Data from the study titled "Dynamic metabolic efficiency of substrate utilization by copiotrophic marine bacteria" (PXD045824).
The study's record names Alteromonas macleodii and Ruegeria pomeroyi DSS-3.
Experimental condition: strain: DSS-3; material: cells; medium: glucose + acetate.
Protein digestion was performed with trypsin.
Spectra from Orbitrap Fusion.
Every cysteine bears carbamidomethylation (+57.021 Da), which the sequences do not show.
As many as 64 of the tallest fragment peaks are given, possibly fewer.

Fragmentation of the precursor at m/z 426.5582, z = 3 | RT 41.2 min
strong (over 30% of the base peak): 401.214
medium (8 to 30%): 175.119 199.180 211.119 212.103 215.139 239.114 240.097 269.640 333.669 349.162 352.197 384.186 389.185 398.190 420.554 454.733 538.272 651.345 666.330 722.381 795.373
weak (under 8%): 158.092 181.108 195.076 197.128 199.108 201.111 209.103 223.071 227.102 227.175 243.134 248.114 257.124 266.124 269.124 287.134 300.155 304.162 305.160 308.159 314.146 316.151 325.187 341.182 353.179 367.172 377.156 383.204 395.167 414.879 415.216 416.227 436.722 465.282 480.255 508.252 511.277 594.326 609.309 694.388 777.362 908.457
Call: QQILEGAHPER
Confidence in the match: very high
Next best: none
Bond coverage: 9 of 10
Protein match: Large ribosomal subunit protein uL13 (rplM, Q5LSS5)
Protein positions: 89-99
Residues the ladder does not order: none
Assigned peaks: 158.092 [y1-NH3], 175.119 [y1], 181.108 [int(AH-CO)], 199.108 [int(PE-CO)], 199.180 [int(IL-CO)], 201.111 [y3++], 209.103 [int(AH)], 215.139 [int(LE-CO)], 227.102 [int(PE)], 227.175 [int(IL)], 239.114 [b2-H2O], 240.097 [b2-NH3], 243.134 [int(LE)], 257.124 [b2], 266.124 [int(GAH)], 269.640 [y4++], 287.134 [y2-NH3], 300.155 [int(LEG)], 304.162 [y2], 305.160 [y5++], 333.669 [y6++], 352.197 [b3-H2O], 353.179 [b3-NH3], 383.204 [y3-H2O], 384.186 [y3-NH3], 389.185 [y7-H2O++], 395.167 [int(EGAH)], 398.190 [y7++], 401.214 [y3], 420.554 [parent-H2O+++], 454.733 [y8++], 465.282 [b4-H2O], 511.277 [y9++], 538.272 [y4], 594.326 [b5-H2O], 609.309 [y5], 651.345 [b6-H2O], 666.330 [y6], 722.381 [b7-H2O], 777.362 [y7-H2O], 795.373 [y7], 908.457 [y8]